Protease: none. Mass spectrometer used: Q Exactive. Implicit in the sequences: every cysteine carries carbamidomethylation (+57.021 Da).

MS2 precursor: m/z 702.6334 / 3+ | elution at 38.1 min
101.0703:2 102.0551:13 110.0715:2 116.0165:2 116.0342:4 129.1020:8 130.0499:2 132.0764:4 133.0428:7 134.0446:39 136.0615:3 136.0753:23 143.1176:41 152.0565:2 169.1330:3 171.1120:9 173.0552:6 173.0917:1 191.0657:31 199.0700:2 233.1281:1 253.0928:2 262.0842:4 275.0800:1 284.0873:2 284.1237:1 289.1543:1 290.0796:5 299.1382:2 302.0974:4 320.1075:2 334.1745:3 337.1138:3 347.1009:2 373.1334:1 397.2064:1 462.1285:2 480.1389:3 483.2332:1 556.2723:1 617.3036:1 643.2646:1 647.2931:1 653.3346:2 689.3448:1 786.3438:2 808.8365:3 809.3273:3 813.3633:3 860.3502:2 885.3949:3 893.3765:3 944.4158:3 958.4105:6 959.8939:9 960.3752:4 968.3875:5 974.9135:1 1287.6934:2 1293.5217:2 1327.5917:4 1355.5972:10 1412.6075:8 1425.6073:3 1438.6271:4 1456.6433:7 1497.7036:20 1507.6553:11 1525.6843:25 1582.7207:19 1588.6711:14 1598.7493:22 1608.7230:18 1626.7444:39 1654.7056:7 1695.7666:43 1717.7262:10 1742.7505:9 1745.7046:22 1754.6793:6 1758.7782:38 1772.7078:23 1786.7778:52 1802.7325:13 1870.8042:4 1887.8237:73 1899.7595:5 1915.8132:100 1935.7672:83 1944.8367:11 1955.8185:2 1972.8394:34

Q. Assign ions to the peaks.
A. 134.0446 y1 +D | 191.0657 y2 +G | 320.1075 y3 +E | 480.1389 y4 +C | 1293.5217 y11 | 1772.7078 y14 +YRC | 1935.7672 y15 +Y | 968.3875 y15^2 | 171.1120 b2 +GI | 334.1745 b3 +Y | 653.3346 b5 +YR | 813.3633 b6 +C | 1355.5972 b10 | 1412.6075 b11 +G | 1525.6843 b12 +L | 1626.7444 b13 +T | 1786.7778 b14 +C | 1915.8132 b15 +E | 958.4105 b15^2 | 1972.8394 b16 +G | 116.0342 y1-H2O | 173.0552 y2-H2O | 302.0974 y3-H2O | 462.1285 y4-H2O | 1754.6793 y14-H2O | 1608.7230 b13-H2O | 1955.8185 b16-NH3 | 143.1176 a2 | 1327.5917 a10 | 1497.7036 a12 | 1598.7493 a13 | 1758.7782 a14 | 1887.8237 a15 | 1944.8367 a16 | 262.0842 internal-TC | 290.0796 internal-CE | 347.1009 internal-CEG | 483.2332 internal-YYR | 643.2646 internal-YYRC | 102.0551 imm. E | 133.0428 imm. C(cam) | 136.0753 imm. Y

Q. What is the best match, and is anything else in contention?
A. GIYYRCPCERGLTCEGD
Confidence: very strong

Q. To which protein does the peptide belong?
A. Colipase (Clps, Q9CQC2), residues 74 to 90.

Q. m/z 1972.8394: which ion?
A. The peak at m/z 1972.8394 belongs to b16, i.e. the first 16 residues (GIYYRCPCERGLTCEG), charge 1+.

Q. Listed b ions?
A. b2, b3, b5, b6, b10, b11, b12, b13, b14, b15 and b16.

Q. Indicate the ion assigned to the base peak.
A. Identity of m/z 1915.8132: b15 - the first 15 residues (GIYYRCPCERGLTCE), charge 1+.